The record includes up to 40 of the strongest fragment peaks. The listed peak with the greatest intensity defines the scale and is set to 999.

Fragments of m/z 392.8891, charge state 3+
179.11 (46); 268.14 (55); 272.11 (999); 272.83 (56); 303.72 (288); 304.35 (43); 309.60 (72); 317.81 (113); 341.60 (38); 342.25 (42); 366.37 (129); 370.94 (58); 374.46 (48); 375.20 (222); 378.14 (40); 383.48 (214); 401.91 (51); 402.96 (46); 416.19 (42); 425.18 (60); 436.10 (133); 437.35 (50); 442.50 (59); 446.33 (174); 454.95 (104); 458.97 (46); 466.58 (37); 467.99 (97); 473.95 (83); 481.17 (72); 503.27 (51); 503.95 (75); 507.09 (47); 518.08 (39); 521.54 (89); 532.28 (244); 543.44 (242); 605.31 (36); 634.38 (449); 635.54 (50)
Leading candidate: IGLHAAAPAAER (0.99)
Modified residues: none
Molecular formula: C51H85N17O15
Calculated monoisotopic mass: 1175.6411 Da
Error: +3.7 ppm
Share of listed intensity explained: 58%
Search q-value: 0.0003
Protein match: Phospholipase D (ELH90_20205, A0A7M3DYM4)
Taxon: Rhizobium leguminosarum
Annotated peaks:
ion	m/z
y5++	272.11
b7++	317.81
b8++	366.37
y3	375.20
b9++	401.91
b10++	437.35
y4	446.33
y10++	503.95
y11++	532.28
y5	543.44
b7	634.38
b7 isotope	635.54

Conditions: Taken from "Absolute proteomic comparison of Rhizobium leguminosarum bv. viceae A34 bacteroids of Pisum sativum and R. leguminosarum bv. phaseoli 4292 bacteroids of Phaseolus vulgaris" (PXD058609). Experimental condition: material: root nodule bacteroids. Enzymatic digestion was performed using trypsin. For these measurements the instrument was LTQ Orbitrap and fragmentation was done by CID. Expect fragment mass errors of up to 0.5 m/z.